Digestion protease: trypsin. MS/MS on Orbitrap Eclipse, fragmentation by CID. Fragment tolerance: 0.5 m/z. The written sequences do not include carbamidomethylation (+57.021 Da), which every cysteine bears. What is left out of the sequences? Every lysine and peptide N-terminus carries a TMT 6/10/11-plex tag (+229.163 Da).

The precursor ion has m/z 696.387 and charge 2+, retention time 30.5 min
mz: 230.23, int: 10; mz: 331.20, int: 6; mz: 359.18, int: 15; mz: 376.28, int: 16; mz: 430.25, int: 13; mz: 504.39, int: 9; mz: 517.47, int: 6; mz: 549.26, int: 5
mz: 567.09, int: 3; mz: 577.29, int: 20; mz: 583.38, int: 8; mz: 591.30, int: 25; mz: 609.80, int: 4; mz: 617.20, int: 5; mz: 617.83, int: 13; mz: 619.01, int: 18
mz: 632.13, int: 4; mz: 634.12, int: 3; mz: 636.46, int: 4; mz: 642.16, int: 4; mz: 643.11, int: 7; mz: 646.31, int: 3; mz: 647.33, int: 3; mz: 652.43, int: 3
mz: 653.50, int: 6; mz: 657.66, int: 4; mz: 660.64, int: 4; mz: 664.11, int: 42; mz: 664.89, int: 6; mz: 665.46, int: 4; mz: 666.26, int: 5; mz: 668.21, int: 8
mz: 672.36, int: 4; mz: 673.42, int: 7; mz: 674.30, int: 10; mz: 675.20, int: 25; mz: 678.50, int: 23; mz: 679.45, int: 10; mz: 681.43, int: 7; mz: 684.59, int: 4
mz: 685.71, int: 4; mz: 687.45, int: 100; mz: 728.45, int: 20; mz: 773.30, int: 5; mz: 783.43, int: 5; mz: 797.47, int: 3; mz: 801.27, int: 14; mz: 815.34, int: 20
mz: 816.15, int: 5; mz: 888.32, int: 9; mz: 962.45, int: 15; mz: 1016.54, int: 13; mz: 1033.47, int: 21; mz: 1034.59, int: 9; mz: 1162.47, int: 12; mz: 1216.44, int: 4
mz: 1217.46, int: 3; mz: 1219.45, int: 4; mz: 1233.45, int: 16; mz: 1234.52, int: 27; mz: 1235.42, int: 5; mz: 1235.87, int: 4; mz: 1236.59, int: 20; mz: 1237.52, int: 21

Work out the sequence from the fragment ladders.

The 2+ precursor at m/z 696.387 corresponds to a neutral mass of 1390.759 Da.

Take water plus a proton (19.018) as the start and read the y series from the C-terminus:
y1 376.28: +357.26 = K(+229.16)
y2 504.39: +128.11 = Q
y3 591.30: +86.91 = S
y4 728.45: +137.15 = H
y5 815.34: +86.89 = S
y6 962.45: +147.11 = F
y7 1033.47: +71.02 = A
Delta mass, final y ion to intact peptide (MH+): 358.30 = E with the terminal +229.16

b ladder, starting at 1.007 for a proton, read from the N-terminus:
b1 359.18: +358.17 = E with the terminal +229.16
b2 430.25: +71.07 = A
b3 577.29: +147.04 = F
b4 664.11: +86.82 = S
b5 801.27: +137.16 = H
b6 888.32: +87.05 = S
b7 1016.54: +128.22 = Q
Subtract the last b ion from the whole peptide (MH+, less water): 357.22 = K(+229.16)

Peptide match EAFSHSQK; calc. mass 1390.761 Da.

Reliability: 99%
Peak labels: 376.28: y(1), 504.39: y(2), 591.30: y(3), 728.45: y(4), 815.34: y(5), 962.45: y(6), 1033.47: y(7), 517.47: y(7)²⁺, 359.18: b(1), 430.25: b(2), 577.29: b(3), 664.11: b(4), 801.27: b(5), 888.32: b(6), 1016.54: b(7), 797.47: y(5)-H2O, 646.31: b(4)-H2O, 783.43: b(5)-H2O, 331.20: a(1), 549.26: a(3), 773.30: a(5), 687.45: precursor-H2O²⁺, 816.15: y(5) iso1, 1034.59: y(7) iso1